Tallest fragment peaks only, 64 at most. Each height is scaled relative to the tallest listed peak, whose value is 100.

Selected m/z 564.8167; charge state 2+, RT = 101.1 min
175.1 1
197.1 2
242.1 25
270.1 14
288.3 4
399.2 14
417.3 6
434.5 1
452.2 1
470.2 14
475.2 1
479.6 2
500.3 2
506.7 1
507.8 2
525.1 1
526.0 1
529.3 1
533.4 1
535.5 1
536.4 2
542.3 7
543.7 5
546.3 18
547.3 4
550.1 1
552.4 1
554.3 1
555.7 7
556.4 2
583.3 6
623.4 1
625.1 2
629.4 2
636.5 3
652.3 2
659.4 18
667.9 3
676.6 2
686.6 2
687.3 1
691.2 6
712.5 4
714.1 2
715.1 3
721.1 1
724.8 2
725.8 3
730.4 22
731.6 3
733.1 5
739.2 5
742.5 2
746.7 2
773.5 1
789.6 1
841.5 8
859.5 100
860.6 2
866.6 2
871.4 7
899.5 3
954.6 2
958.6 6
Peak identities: {"288.3": "y2 +LR", "417.3": "y3 +E", "546.3": "y4 +E", "659.4": "y5 +L", "730.4": "y6 +A", "859.5": "y7 +E", "958.6": "y8 +V", "270.1": "b2 +[+57.0215]-IV", "399.2": "b3 +E", "470.2": "b4 +A", "583.3": "b5 +L", "954.6": "b8 +EEL", "242.1": "a2", "547.3": "y4 M+1", "731.6": "y6 M+1", "860.6": "y7 M+1"}
Assignment: [+57.0215]-IVEALEELR
Match confidence: fairly confident, 90%
PTMs: carbamidomethylation on the N-terminus
Formula: C49H85N13O17
Error: +0.2 ppm
Intensity explained: 68%
Bonds covered: 8 of 8
Protein match: D-alanyl carrier protein (dltC, A6QFE5)
Species: Staphylococcus aureus

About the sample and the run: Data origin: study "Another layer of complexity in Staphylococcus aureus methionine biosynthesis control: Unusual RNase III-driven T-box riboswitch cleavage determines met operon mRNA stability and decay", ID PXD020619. Sample source (organism): Staphylococcus aureus subsp. aureus str. Newman. Sample details: strain: Newman; material: cells; medium: chemically defined medium without methionine; treatment: methionine addition after methionine deprivation; dose: 10 mM methionine; time: 240 min after methionine addition; method: Orbitrap Elite, label-free. The proteins had been digested by trypsin. How were the ions fragmented? By CID. Fragment tolerance: 0.5 m/z.